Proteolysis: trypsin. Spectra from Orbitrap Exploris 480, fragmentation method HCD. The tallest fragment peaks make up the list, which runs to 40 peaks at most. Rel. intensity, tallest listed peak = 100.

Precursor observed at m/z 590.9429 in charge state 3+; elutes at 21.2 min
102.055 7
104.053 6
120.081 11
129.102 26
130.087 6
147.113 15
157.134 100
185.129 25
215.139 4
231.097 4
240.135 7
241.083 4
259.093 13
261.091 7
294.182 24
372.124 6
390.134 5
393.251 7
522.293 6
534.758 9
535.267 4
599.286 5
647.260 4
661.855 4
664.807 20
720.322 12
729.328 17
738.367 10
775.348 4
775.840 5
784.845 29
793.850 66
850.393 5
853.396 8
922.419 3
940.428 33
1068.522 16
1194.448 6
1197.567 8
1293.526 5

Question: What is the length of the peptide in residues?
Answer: The peptide has 15 residues.

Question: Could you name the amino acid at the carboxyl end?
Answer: Lysine, i.e. K.

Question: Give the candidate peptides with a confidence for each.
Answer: AIEEMEKSDSEEVFK
Match confidence: 99%

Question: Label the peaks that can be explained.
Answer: 102.055 [Imm-E]; 104.053 [Imm-M]; 120.081 [Imm-F]; 129.102 [y1-H2O]; 130.087 [y1-NH3]; 147.113 [y1]; 157.134 [a2]; 185.129 [b2]; 231.097 [int. EE-CO]; 241.083 [int. EE-H2O]; 259.093 [int. EE]; 261.091 [int. EM]; 294.182 [y2]; 372.124 [int. EEM-H2O]; 390.134 [int. EEM]; 393.251 [y3]; 522.293 [y4]; 599.286 [y10 2+]; 664.807 [y11 2+]; 720.322 [y12-H2O 2+]; 729.328 [y12 2+]; 738.367 [y6]; 784.845 [y13-H2O 2+]; 793.850 [y13 2+]; 850.393 [y14 2+]; 853.396 [y7]; 922.419 [y8-H2O]; 940.428 [y8]; 1068.522 [y9]; 1197.567 [y10]

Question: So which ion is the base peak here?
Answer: The identity of the m/z 157.134 peak is a2: the first 2 residues (AI), charge 1+, minus CO.

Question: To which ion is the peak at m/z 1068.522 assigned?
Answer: m/z 1068.522 represents y9, namely the last 9 residues (KSDSEEVFK), charge 1+.

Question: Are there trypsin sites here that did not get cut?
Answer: Missed cleavage count: 1; located after K7.

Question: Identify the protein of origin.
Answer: Prefoldin subunit beta (pfdB, Q6M0M5, Methanococcus maripaludis), residues 41 to 55.